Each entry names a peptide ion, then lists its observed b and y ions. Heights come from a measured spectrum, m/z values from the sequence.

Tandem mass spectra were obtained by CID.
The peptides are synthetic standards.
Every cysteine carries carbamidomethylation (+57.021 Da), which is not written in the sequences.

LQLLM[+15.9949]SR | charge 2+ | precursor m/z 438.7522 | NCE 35
763.413[1] = y6+
702.385[1] = b6+
635.354[100] = y5+
615.353[2] = b5+
522.270[26] = y4+
468.318[2] = b4+
409.186[7] = y3+
382.210[6] = y6++
355.234[15] = b3+
318.181[1] = y5++
262.151[3] = y2+
261.639[1] = y4++
242.150[47] = b2+
175.119[1] = y1+

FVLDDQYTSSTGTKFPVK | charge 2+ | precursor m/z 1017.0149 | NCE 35
1886.917[7] = b17+
1787.849[9] = b16+
1786.886[5] = y16+
1690.796[41] = b15+
1673.802[25] = y15+
1558.775[18] = y14+
1543.728[9] = b14+
1443.748[32] = y13+
1415.633[5] = b13+
1315.689[62] = y12+
1314.585[5] = b12+
1257.563[2] = b11+
1156.516[2] = b10+
1152.626[89] = y11+
1069.484[4] = b9+
1051.578[61] = y10+
982.452[9] = b8+
964.546[40] = y9+
943.962[11] = b17++
894.428[100] = b16++
893.947[100] = y16++
881.404[12] = b7+
877.514[25] = y8+
837.404[43] = y15++
779.891[29] = y14++
776.466[29] = y7+
772.367[4] = b14++
722.378[24] = y13++
719.445[11] = y6+
718.341[12] = b6+
658.348[2] = y12++
618.397[13] = y5+
590.282[13] = b5+
526.293[4] = y10++
490.302[31] = y4+
475.255[7] = b4+
360.228[3] = b3+
343.234[32] = y3+

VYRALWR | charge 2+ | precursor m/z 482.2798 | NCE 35
864.484[1] = y6+
789.441[85] = b6+
701.421[2] = y5+
603.361[48] = b5+
545.319[69] = y4+
490.277[6] = b4+
474.282[100] = y3+
432.746[11] = y6++
419.240[28] = b3+
395.224[3] = b6++
361.198[22] = y2+
351.214[12] = y5++
302.184[1] = b5++
273.163[1] = y4++
263.139[10] = b2+
175.119[43] = y1+

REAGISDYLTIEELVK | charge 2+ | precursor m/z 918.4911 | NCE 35
1689.869[43] = b15+
1679.874[5] = y15+
1590.801[50] = b14+
1550.831[6] = y14+
1479.794[6] = y13+
1477.717[64] = b13+
1422.773[3] = y12+
1348.674[48] = b12+
1309.689[8] = y11+
1222.656[7] = y10+
1219.632[62] = b11+
1107.630[97] = y9+
1106.548[55] = b10+
1005.500[65] = b9+
944.566[9] = y8+
892.416[31] = b8+
845.438[14] = b15++
831.482[29] = y7+
795.904[13] = b14++
775.919[3] = y14++
740.401[17] = y13++
739.362[29] = b13++
730.435[52] = y6+
729.353[100] = b7+
674.841[33] = b12++
655.348[6] = y11++
617.350[17] = y5+
614.326[11] = b6+
611.832[4] = y10++
610.320[8] = b11++
553.777[13] = b10++
527.294[15] = b5+
503.254[2] = b9++
488.308[18] = y4+
446.712[2] = b8++
414.210[2] = b4+
359.265[9] = y3+
357.188[3] = b3+
286.151[3] = b2+

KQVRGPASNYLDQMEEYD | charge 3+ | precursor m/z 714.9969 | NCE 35
1574.631[1] = y13+
1406.542[1] = y11+
1329.691[1] = b12+
1319.510[1] = y10+
1214.664[1] = b11+
1205.467[1] = y9+
1101.580[1] = b10+
1042.403[1] = y8+
1007.944[12] = y17++
1005.473[26] = b17++
938.517[1] = b9+
929.319[3] = y7+
923.941[100] = b16++
894.381[1] = y15++
859.420[21] = b15++
824.474[1] = b8+
814.292[2] = y6+
794.899[15] = b14++
737.442[1] = b7+
729.378[8] = b13++
686.234[14] = y5+
666.405[2] = b6+
665.349[12] = b12++
607.836[14] = b11++
569.352[2] = b5+
555.193[2] = y4+
551.294[4] = b10++
512.330[1] = b4+
469.762[1] = b9++
426.151[1] = y3+
412.741[1] = b8++
369.224[1] = b7++
356.229[1] = b3+
297.108[6] = y2+
285.180[1] = b5++
257.161[1] = b2+
256.669[1] = b4++

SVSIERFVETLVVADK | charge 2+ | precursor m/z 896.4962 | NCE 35
1704.953[1] = y15+
1645.880[18] = b15+
1605.885[1] = y14+
1530.853[17] = b14+
1518.853[1] = y13+
1459.816[27] = b13+
1405.769[3] = y12+
1360.747[36] = b12+
1276.726[3] = y11+
1261.679[22] = b11+
1148.595[12] = b10+
1120.625[6] = y10+
1047.547[19] = b9+
973.556[5] = y9+
918.504[11] = b8+
874.488[100] = y8+
852.980[15] = y15++
823.443[9] = b15++
819.436[9] = b7+
803.446[9] = y14++
759.930[4] = y13++
745.445[10] = y7+
730.411[4] = b13++
703.388[6] = y12++
680.877[5] = b12++
672.367[5] = b6+
644.398[5] = y6+
638.867[6] = y11++
631.343[5] = b11++
574.801[4] = b10++
560.816[2] = y10++
531.314[7] = y5+
524.277[2] = b9++
516.266[1] = b5+
487.282[2] = y9++
459.756[3] = b8++
432.245[14] = y4+
387.224[1] = b4+
333.177[9] = y3+
274.140[1] = b3+
262.140[2] = y2+

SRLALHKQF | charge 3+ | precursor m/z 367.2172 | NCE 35
806.500[3] = b7+
743.420[1] = y6+
678.405[12] = b6+
672.383[3] = y5+
559.299[37] = y4+
541.346[55] = b5+
467.783[100] = b8++
428.262[60] = b4+
422.240[30] = y3+
403.753[98] = b7++
372.214[7] = y6++
339.706[32] = b6++
336.695[16] = y5++
294.145[13] = y2+
280.153[70] = y4++
244.140[7] = b2+
214.634[4] = b4++
179.116[1] = b3++
166.086[42] = y1+

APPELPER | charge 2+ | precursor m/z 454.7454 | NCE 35
837.446[1] = y7+
740.394[100] = y6+
734.372[1] = b7+
643.341[3] = y5+
605.329[1] = b6+
514.298[5] = y4+
508.277[6] = b5+
419.227[43] = y7++
401.214[8] = y3+
395.193[2] = b4+
370.701[40] = y6++
304.162[1] = y2+
266.150[1] = b3+
175.119[1] = y1+
169.097[18] = b2+

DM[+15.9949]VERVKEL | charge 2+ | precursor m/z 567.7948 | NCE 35
1019.555[1] = y8+
1003.488[2] = b8+
874.445[48] = b7+
872.520[22] = y7+
773.452[14] = y6+
746.350[21] = b6+
647.282[9] = b5+
644.409[11] = y5+
510.281[56] = y8++
502.247[100] = b8++
491.181[3] = b4+
488.308[11] = y4+
437.726[13] = b7++
436.764[5] = y7++
389.239[11] = y3+
387.229[1] = y6++
362.138[7] = b3+
324.145[1] = b5++
322.708[1] = y5++
263.070[14] = b2+
261.145[6] = y2+

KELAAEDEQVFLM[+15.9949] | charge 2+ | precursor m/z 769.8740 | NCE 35
1410.646[1] = y12+
1373.695[58] = b12+
1281.603[4] = y11+
1260.611[64] = b11+
1168.519[8] = y10+
1113.542[100] = b10+
1097.482[11] = y9+
1026.445[13] = y8+
1014.474[20] = b9+
897.402[13] = y7+
886.415[12] = b8+
782.375[3] = y6+
757.373[9] = b7+
687.351[19] = b12++
653.333[8] = y5+
642.346[26] = b6+
630.809[19] = b11++
557.275[2] = b10++
525.274[11] = y4+
513.303[15] = b5+
442.266[8] = b4+
426.206[44] = y3+
371.229[5] = b3+
279.137[24] = y2+
258.145[1] = b2+